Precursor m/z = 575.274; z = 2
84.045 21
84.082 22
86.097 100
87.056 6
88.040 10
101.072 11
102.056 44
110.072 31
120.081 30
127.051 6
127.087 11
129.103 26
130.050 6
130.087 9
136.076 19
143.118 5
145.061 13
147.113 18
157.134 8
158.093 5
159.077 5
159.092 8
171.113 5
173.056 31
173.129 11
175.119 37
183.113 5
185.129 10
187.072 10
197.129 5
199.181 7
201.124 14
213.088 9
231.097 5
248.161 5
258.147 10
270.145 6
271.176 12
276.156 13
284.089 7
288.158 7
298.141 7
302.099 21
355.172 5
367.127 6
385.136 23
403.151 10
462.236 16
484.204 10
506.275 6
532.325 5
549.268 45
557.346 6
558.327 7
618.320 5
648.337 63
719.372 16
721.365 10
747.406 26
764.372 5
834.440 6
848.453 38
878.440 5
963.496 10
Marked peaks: 84.045 is imm. E-H2O, 84.082 is imm. K-NH3, 88.040 is a1, 102.056 is imm. E, 129.103 is y1-H2O, 130.087 is y1-NH3, 145.061 is a2, 147.113 is y1, 159.092 is imm. W, 173.056 is b2, 258.147 is y2-H2O, 276.156 is y2, 284.089 is b3-H2O, 302.099 is b3, 385.136 is b4-H2O, 403.151 is b4, 462.236 is y3, 484.204 is b5-H2O, 549.268 is y4, 648.337 is y5, 747.406 is y6, 848.453 is y7
Assignment: DGETVVSWEK
Chance of being right: 99%
Modifications: none
Molecular formula: C50H76N12O19
Monoisotopic mass: 1148.5350 Da
Explained intensity: 50%
Cleavages seen: 8 of 9
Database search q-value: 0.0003
Stretches of unproven order: D1-G2

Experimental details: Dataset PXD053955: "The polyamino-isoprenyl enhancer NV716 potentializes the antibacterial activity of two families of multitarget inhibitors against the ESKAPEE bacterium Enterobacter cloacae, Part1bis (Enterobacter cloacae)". Organism(s): Enterobacter cloacae. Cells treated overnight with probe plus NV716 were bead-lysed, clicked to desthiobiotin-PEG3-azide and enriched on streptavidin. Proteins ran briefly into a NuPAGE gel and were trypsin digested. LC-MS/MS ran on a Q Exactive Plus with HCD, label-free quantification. Proteins were subjected to digestion with trypsin. Acquisition instrument: Q Exactive Plus. Multiply charged fragments may be listed at their singly charged m/z, since the data were charge-deconvoluted.